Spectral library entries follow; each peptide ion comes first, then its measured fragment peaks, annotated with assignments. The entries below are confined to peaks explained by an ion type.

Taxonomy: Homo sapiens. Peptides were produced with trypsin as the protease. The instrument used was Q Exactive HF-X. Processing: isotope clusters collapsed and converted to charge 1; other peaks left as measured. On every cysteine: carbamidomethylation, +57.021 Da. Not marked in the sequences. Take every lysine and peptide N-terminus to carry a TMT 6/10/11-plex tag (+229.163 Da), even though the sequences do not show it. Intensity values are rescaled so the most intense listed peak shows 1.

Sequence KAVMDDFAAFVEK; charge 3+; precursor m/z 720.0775
120.081 , 0.14 <imm(F)>
191.118 , 0.02 <int. FA-CO>
219.113 , 0.03 <int. FA>
230.170 , 0.21 <intact tag>
376.276 , 0.21 <y1>
487.308 , 0.03 <y2-H2O>
505.318 , 0.25 <y2>
559.433 , 0.02 <a1>
587.428 , 0.05 <b1>
604.387 , 0.19 <y3>
630.470 , 0.04 <a2>
658.465 , 0.08 <b2>
729.539 , 0.07 <a3>
751.455 , 0.15 <y4>
757.533 , 0.11 <b3>
822.492 , 0.11 <y5>
888.574 , 0.04 <b4>
893.530 , 0.06 <y6>
1003.600 , 0.22 <b5>
1040.596 , 0.04 <y7>
1118.628 , 1.00 <b6>
1155.623 , 0.02 <y8>
1237.702 , 0.12 <a7>
1265.696 , 0.36 <b7>
1308.739 , 0.04 <a8>
1336.733 , 0.39 <b8>
1407.770 , 0.22 <b9>
1554.836 , 0.04 <b10>
Confidence in the match: 99%

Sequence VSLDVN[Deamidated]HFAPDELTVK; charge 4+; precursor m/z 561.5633
102.055 , 0.09 <imm(E)>
110.071 , 0.22 <imm(H)>
120.081 , 0.11 <imm(F)>
185.092 , 0.08 <int. PD-CO>
213.087 , 0.32 <int. PD>
230.170 , 0.27 <intact tag>
342.130 , 0.19 <int. PDE>
376.276 , 0.96 <y1>
475.344 , 0.48 <y2>
576.392 , 0.40 <y3>
644.382 , 0.42 <b4>
743.451 , 0.12 <b5>
858.478 , 0.27 <b6>
967.542 , 0.30 <a7>
977.526 , 0.16 <b7-H2O>
995.537 , 1.00 <b7>
1114.611 , 0.07 <a8>
1124.596 , 0.09 <b8-H2O>
1142.605 , 0.38 <b8>
1195.632 , 0.08 <b9-H2O>
1213.643 , 0.38 <b9>
1425.723 , 0.10 <b11>
1554.766 , 0.07 <b12>
Confidence in the match: 99%

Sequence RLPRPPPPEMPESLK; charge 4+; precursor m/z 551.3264
104.053 , 0.08 <imm(M)>
199.107 , 0.09 <int. PE-CO>
227.102 , 0.10 <int. PE>
230.170 , 0.35 <intact tag>
314.134 , 0.03 <int. PES>
376.275 , 0.35 <y1>
489.359 , 0.11 <y2>
576.391 , 0.30 <y3>
705.434 , 0.12 <y4>
784.476 , 0.04 <y5-H2O>
802.486 , 0.15 <y5>
929.587 , 0.05 <b6-NH3>
1026.640 , 0.04 <b7-NH3>
1043.666 , 0.31 <b7>
1140.718 , 0.10 <b8>
1241.767 , 0.59 <a9>
1252.735 , 0.18 <b9-NH3>
1269.761 , 1.00 <b9>
1372.807 , 0.28 <a10>
1400.802 , 0.21 <b10>
1626.896 , 0.04 <b12>
Confidence in the match: 99%